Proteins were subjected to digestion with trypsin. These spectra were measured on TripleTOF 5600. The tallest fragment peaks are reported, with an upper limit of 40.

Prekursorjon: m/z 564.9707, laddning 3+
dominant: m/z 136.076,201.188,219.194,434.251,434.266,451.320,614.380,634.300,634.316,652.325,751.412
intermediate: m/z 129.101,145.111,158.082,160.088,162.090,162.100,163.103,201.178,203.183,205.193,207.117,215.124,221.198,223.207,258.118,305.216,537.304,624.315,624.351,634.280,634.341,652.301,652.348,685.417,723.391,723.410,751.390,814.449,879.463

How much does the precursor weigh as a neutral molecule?
The neutral mass is 1691.890 Da, from (m/z − 1.00728) × 3.

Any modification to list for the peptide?
Yes, as follows: an iTRAQ 8-plex tag on the N-terminus and an iTRAQ 8-plex tag on K9.

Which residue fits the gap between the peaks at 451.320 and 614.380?
Peak-to-peak difference 163.060; matches tyrosine (Y), residue mass 163.063.

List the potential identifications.
[iTRAQ8plex]-EMSVQEAYK[iTRAQ8plex] [0.99]

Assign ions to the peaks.
y1 at 451.32 | y2 at 614.38 | y3 at 685.42 | y4 at 814.45 | b1 at 434.25 | b3 at 652.33 | b4 at 751.39 | b5 at 879.46 | b3-H2O at 634.32 | a2 at 537.30 | imm Y at 136.08

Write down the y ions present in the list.
y1, y2, y3 and y4.